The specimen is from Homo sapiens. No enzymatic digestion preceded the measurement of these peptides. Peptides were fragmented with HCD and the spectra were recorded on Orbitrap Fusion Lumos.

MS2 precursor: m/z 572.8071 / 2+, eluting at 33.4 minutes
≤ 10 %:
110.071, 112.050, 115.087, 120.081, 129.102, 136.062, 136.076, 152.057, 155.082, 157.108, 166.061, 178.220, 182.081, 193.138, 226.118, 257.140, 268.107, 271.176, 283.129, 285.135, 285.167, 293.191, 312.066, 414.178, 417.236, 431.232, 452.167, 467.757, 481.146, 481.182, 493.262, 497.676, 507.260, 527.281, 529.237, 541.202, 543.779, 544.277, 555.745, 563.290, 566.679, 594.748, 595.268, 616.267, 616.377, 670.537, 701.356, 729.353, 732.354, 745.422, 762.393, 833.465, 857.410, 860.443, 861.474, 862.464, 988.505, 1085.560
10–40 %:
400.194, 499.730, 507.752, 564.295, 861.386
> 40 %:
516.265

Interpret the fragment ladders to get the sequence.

At charge 2+, a precursor m/z of 572.8071 gives a neutral mass of 1143.600 Da.

y ladder as read from the C-terminus, with water plus a proton (19.018) as the base:
y? 616.377: +597.359 = an unassigned stretch
y? 745.422: +129.045 = E
y? 860.443: +115.021 = D
y? 988.505: +128.062 = Q
Remainder from the last y ion to MH+: 156.10 = R

Take a proton (1.007) as the start and read the b series from the N-terminus:
b2 285.167: +284.160 = a gap (could be Q + R, in either order)
b3 400.194: +115.027 = D
b4 529.237: +129.043 = E
b5 616.267: +87.030 = S
b6 729.353: +113.086 = L/I
b7 857.410: +128.057 = Q
Remaining mass between the last b ion and MH+ - H2O: 269.19 = a gap (could be L/I + R, in either order)

Combined: RQDESLQ[269.19]. These steps give only the mass of each gap. I and L are not distinguished.

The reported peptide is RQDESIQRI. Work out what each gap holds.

269.19 Da is RI, whose residues add up to 269.185.
Total: 1143.600 Da calculated, 1143.600 Da from the precursor.

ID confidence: very strong, 99%
Ions assigned: 271.176 [y2-NH3]; 285.167 [b2]; 400.194 [b3]; 507.260 [b8(2+)]; 529.237 [b4]; 564.295 [p-NH3(2+)]; 616.267 [b5]; 616.377 [y5]; 701.356 [a6]; 729.353 [b6]; 745.422 [y6]; 857.410 [b7]; 860.443 [y7]; 988.505 [y8]